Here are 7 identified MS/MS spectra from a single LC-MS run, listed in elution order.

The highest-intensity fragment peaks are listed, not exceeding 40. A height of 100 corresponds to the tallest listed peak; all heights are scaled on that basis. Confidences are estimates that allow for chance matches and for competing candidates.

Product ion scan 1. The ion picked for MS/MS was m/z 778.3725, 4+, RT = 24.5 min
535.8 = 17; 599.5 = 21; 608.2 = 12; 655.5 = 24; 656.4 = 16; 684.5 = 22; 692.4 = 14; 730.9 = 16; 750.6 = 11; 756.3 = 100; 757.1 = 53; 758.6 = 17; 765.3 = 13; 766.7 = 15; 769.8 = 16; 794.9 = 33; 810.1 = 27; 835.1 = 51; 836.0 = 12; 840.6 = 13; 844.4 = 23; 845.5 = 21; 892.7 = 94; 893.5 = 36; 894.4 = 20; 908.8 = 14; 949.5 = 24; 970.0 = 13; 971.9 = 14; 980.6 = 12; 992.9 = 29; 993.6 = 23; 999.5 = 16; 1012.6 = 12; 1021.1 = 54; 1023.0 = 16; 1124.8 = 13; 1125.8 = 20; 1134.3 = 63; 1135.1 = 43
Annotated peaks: {"y7": 840.6, "y14++": 835.1, "y15++ +D": 892.7, "y16++ +I": 949.5, "y17++ +S": 992.9, "y18++ +G": 1021.1, "y20++ +PE": 1134.3, "y21+++ +C[Carbamidomethyl]": 810.1, "b6": 684.5, "b7 +C[Carbamidomethyl]": 844.4, "b9++ +PE": 535.8, "b11++ +GS": 608.2, "b14++ +IDS": 765.3}
Possible peptides: {"NQREGVC[Carbamidomethyl]PEGSIDSAPVKWC[Carbamidomethyl]ALSHQER": "99%"}
Modifications: carbamidomethylation on C7 and carbamidomethylation on C20
Calculated mass: 3109.4458 Da
Precursor error: +4.8 ppm
Share of listed intensity explained: 42%

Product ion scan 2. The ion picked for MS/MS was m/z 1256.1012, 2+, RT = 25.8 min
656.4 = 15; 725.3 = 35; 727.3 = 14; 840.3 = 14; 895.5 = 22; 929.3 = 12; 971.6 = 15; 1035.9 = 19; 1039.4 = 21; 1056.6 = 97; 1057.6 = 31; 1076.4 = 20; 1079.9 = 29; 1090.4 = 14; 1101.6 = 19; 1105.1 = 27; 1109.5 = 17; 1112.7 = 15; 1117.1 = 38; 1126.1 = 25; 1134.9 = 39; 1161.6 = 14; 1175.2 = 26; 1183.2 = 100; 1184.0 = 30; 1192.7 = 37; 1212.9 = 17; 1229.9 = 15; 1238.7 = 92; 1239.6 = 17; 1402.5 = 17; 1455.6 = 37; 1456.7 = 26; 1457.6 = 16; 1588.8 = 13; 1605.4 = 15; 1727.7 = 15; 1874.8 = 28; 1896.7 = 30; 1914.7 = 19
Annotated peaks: {"y6": 727.3, "y10": 1056.6, "y14": 1402.5, "y15 +W": 1588.8, "b8": 1109.5, "b12": 1455.6, "b19++": 1076.4, "b20++ +V": 1126.1, "b21++ +N": 1183.2, "y10-NH3": 1039.4, "a7": 895.5, "y10 13C": 1057.6, "b12 13C": 1456.7}
Possible peptides: {"LIQFHFHWGSSDGQGSEHTVNK": "90%"}
Modifications: none
Calculated mass: 2510.1727 Da
Precursor error: +6.0 ppm
Share of listed intensity explained: 40%

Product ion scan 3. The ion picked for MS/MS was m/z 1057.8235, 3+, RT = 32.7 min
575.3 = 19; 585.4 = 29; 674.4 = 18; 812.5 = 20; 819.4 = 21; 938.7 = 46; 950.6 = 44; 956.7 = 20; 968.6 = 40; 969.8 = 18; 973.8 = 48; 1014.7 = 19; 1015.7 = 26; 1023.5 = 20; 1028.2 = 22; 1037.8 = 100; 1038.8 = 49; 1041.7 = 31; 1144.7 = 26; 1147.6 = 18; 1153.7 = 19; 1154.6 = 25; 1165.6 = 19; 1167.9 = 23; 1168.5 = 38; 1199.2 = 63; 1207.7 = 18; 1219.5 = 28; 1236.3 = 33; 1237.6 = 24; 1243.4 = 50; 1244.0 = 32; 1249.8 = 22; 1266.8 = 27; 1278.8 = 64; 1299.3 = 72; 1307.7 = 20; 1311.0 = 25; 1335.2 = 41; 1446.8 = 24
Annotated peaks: {"y5": 575.3, "y6 +V": 674.4, "y8 +LY": 950.6, "y9 +S": 1037.8, "y10 +Q": 1165.6, "y12 +AA": 1307.7, "y24++": 1207.7, "y25++ +A": 1243.4, "y26++ +A": 1278.8, "b21++": 968.6, "b25++": 1168.5, "b26++ +Y": 1249.8, "b27++ +V": 1299.3, "y7-H2O": 819.4, "y10-H2O": 1147.6, "y9 13C": 1038.8}
Possible peptides: {"AEMNGLAAQGKYEGSGDGGAAAQSLYVANHAY": "90%"}
Modifications: none
Calculated mass: 3170.4363 Da
Precursor error: +3.9 ppm
Share of listed intensity explained: 47%

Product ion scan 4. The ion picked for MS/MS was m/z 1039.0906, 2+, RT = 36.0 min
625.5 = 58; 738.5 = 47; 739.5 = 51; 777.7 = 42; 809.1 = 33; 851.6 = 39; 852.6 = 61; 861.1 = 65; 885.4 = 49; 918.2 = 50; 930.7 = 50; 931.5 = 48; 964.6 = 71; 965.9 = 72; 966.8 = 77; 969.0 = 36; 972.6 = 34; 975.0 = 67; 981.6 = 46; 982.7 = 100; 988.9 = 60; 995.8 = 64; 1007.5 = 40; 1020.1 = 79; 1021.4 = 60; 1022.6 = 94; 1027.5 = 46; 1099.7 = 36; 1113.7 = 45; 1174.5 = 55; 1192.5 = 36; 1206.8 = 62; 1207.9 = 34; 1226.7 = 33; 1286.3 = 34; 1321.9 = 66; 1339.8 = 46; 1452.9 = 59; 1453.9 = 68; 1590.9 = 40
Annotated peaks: {"y6": 625.5, "y7 +L": 738.5, "y8 +L": 851.6, "y9 +L": 964.6, "y11 +EI": 1206.8, "y12 +D": 1321.9, "y16++": 861.1, "y18++ +KL": 981.6, "b10": 1113.7, "b11 +L": 1226.7, "b12 +L": 1339.8, "b13 +L": 1452.9, "b7-NH3": 739.5, "y11 13C": 1207.9}
Possible peptides: {"DKLLSAQDEILLLHQAAAK": "99%"}
Modifications: none
Calculated mass: 2076.1579 Da
Precursor error: +4.2 ppm
Share of listed intensity explained: 34%

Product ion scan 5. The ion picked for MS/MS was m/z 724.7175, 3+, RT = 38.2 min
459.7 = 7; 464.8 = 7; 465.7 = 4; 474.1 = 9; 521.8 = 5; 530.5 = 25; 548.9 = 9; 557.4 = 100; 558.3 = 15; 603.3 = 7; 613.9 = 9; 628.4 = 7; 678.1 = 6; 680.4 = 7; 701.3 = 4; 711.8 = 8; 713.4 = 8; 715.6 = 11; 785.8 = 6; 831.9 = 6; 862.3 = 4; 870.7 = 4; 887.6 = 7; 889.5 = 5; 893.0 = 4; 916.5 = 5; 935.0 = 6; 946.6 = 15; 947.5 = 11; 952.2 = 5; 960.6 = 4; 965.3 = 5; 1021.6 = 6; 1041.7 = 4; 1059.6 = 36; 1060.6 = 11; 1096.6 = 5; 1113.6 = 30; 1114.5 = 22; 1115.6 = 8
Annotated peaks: {"y5": 603.3, "y8 +GIN": 887.6, "y10 +PE": 1113.6, "y10++": 557.4, "y11++ +I": 613.9, "b9": 946.6, "b9++": 474.1, "b10 +I": 1059.6, "b10++": 530.5, "b17++": 870.7, "b18++ +E": 935.0, "b10-H2O": 1041.7, "b9 13C": 947.5, "b10 13C": 1060.6, "y10 13C": 1114.5}
Possible peptides: {"AVGKDNFTLIPEGINGIEER": "90%"}
Modifications: none
Calculated mass: 2171.1222 Da
Precursor error: +3.9 ppm
Share of listed intensity explained: 65%

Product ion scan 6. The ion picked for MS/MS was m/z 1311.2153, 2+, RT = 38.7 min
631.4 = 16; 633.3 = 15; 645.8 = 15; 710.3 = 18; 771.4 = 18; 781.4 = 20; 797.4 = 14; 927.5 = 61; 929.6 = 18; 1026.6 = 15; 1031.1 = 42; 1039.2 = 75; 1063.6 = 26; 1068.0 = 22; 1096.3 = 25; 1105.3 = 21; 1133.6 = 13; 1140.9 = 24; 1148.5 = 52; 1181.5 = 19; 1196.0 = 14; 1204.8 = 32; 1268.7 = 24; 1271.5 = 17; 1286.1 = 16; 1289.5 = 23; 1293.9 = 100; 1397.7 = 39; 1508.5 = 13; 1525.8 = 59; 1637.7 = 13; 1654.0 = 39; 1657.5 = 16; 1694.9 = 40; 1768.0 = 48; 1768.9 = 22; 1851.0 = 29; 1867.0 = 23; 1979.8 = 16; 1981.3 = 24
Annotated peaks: {"y6": 771.4, "y8 +GV": 927.5, "y9 +V": 1026.6, "y11 +EI": 1268.7, "y12 +E": 1397.7, "y13 +K": 1525.8, "y14 +K": 1654.0, "y15 +N": 1768.0, "y16 +V": 1867.0, "y18++ +PI": 1039.2, "y20++ +SM": 1148.5, "y21++ +L": 1204.8, "b15": 1694.9, "b17 +GV": 1851.0, "y15 13C": 1768.9}
Possible peptides: {"NVLSMPIVNKKEEIVGVATFYNR": "99%"}
Modifications: none
Calculated mass: 2620.4047 Da
Precursor error: +4.3 ppm
Share of listed intensity explained: 51%

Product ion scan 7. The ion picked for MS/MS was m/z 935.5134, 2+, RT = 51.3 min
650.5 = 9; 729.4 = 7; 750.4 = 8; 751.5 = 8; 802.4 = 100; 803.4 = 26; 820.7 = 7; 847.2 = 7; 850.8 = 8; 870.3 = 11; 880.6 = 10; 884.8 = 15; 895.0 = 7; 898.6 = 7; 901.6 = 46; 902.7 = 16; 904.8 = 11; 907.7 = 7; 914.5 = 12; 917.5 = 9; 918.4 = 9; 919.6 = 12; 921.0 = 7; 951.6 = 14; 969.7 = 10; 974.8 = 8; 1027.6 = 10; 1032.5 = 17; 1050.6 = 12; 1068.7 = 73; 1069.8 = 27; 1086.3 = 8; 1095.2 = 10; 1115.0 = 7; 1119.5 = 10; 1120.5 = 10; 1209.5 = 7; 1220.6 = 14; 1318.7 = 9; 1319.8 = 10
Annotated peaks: {"y8": 802.4, "y9 +V": 901.6, "y10 +M": 1032.5, "y11 +S": 1119.5, "y12 +T": 1220.6, "y13 +V": 1319.8, "y17++": 850.8, "b7": 650.5, "b8 +T": 751.5, "b10 +SM": 969.7, "b11 +V": 1068.7, "b9-H2O": 820.7, "b10-H2O": 951.6, "b11-H2O": 1050.6, "y8 13C": 803.4, "y9 13C": 902.7, "b11 13C": 1069.8}
Possible peptides: {"GLPVALVTSMVPSDLSGAR": "90%"}
Modifications: none
Calculated mass: 1869.0030 Da
Precursor error: +5.0 ppm
Share of listed intensity explained: 66%

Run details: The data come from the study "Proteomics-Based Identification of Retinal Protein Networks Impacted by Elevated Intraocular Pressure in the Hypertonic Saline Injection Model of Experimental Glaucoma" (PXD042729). The sample under study is from Rattus norvegicus. The study asks how elevated intraocular pressure changes the retina proteome in a rat model of glaucoma. Ocular hypertension was induced in male retired breeder Brown Norway rats by hypertonic saline injection into an episcleral vein, and retinae were collected three weeks later. These were compared with normotensive control retinae by label-free shotgun proteomics, with selected proteins verified by targeted PRM. Conditions of this sample: strain: Brown Norway; material: retina. Proteins were proteolysed with trypsin. Run on LTQ Orbitrap Velos. Low-resolution MS/MS; allow 0.5 m/z on fragment masses.